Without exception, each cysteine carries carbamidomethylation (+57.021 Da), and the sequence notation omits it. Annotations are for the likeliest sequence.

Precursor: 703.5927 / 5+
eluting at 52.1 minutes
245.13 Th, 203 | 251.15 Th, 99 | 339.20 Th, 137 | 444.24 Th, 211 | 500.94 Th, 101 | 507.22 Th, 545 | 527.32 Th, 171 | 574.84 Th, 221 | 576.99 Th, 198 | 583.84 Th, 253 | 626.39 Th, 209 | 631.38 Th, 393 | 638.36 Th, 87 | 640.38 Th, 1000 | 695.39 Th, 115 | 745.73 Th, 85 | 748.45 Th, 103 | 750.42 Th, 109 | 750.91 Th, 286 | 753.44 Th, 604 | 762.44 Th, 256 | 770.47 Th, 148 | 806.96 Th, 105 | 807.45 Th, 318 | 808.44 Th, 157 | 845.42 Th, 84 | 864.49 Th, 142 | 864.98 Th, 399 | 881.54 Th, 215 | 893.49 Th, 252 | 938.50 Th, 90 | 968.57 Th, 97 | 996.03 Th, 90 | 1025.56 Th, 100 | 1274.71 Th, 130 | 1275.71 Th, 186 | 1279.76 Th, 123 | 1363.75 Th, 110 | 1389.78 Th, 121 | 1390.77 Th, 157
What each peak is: 245.13 [internal PF], 251.15 [internal LH], 444.24 [b4+], 507.22 [internal PFFD], 574.84 [b11-H2O++], 576.99 [y15+++], 583.84 [b11++], 631.38 [b12-H2O++], 638.36 [y11-NH3++], 640.38 [b12++], 695.39 [y12++], 745.73 [y19+++], 753.44 [b7+], 762.44 [b14++], 807.45 [y14-H2O++], 864.98 [y15++], 881.54 [b8+], 893.49 [b16++], 968.57 [b9+], 996.03 [y17++], 1274.71 [y11-H2O+], 1275.71 [y11-NH3+], 1279.76 [b12+], 1389.78 [y12+], 1390.77 [y12+ iso1]
Peptide matches:
1. GRVMPVLKSPTIPFFDPQ(+0.98)IPKLTDLENLHLP, toss-up
2. GRVMPVLKSPTIPFFDPQIPKLTDLENLHLP at M+1, long shot
Either deamidation, or the instrument picked a heavier isotope.
From protein: Beta-casein (CSN2, P05814)
Protein's organism: Homo sapiens

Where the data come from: Biological source: Homo sapiens. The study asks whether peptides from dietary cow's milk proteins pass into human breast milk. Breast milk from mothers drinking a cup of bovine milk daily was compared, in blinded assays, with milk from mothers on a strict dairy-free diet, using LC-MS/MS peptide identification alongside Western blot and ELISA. Sample conditions: material: breast milk. The experiment used HCD for fragmentation.